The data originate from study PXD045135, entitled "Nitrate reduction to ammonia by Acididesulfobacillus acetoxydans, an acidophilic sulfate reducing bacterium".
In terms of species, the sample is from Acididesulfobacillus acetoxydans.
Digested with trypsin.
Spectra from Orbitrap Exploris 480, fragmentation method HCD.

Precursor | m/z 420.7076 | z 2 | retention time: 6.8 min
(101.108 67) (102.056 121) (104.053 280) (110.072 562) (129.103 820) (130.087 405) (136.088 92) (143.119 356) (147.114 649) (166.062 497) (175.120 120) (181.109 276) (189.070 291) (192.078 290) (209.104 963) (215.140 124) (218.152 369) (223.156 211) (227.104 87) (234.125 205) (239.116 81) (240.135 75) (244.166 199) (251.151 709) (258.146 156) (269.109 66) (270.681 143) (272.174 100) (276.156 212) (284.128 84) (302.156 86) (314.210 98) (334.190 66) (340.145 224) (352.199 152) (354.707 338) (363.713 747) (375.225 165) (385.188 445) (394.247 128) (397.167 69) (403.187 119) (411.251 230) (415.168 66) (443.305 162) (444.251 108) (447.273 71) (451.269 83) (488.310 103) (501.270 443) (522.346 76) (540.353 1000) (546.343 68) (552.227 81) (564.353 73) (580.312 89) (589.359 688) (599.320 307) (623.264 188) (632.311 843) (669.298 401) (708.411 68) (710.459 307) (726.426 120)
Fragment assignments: 101.108 (imm. K) | 102.056 (imm. E) | 104.053 (imm. M) | 110.072 (imm. H) | 129.103 (y1-18) | 130.087 (y1-17) | 147.114 (y1) | 181.109 (a2) | 209.104 (b2) | 218.152 (y2) | 284.128 (GPE internal) | 340.145 (b3) | 385.188 (y7^2) | 397.167 (b4) | 415.168 (MGPE internal) | 444.251 (y4) | 501.270 (y5) | 623.264 (b6) | 632.311 (y6)
Peptide call: AHMGPEAK
Assignment confidence: 99%
Next best: none found
PTMs: none
Calculated mass: 839.3960 Da
Intensity explained: 41%
Protein: Transcriptional regulator (DEACI_1937, A0A8S0WNG9)
Precursor neutral mass: 839.401 Da
Peptide ends: one end was not made by the enzyme